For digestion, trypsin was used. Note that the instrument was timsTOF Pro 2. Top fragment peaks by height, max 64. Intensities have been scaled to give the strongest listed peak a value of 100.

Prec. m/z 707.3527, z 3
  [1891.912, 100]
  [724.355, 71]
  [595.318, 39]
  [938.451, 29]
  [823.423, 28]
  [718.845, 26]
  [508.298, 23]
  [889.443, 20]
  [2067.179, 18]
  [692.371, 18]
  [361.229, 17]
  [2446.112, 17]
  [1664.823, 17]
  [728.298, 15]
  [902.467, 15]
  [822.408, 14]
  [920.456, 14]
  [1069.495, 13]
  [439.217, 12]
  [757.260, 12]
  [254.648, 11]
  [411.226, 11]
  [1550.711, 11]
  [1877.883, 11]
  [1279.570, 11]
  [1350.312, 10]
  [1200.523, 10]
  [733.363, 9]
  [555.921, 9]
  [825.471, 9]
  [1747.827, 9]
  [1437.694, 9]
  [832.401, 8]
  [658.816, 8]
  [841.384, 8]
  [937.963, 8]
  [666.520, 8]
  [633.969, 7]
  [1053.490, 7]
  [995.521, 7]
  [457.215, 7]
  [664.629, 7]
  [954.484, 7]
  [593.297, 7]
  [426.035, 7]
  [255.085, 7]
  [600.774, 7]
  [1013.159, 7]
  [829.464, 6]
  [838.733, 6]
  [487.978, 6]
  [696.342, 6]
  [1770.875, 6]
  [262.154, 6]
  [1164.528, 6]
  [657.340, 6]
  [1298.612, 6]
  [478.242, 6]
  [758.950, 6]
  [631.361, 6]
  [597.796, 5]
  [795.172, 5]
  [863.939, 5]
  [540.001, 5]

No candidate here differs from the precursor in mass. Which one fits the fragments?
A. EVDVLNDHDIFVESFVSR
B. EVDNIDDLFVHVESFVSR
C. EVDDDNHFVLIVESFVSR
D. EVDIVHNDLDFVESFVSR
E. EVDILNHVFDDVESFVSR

EVDILNHVFDDVESFVSR, choice E. b and y ion matches: 6 for A, 6 for B, 6 for C, 7 for D and 12 for E.

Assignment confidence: near certain
Fragment matches: 254.648 [y4++], 262.154 [y2], 439.217 [b4-H2O], 595.318 [y5], 600.774 [y10++], 718.845 [y12++], 724.355 [y6], 823.423 [y7], 832.401 [y14++], 902.467 [b8-H2O], 920.456 [y8-H2O], 937.963 [y16-NH3++], 938.451 [y8], 1053.490 [y9], 1200.523 [y10], 1279.570 [b11-H2O], 1550.711 [y13], 1891.912 [y16]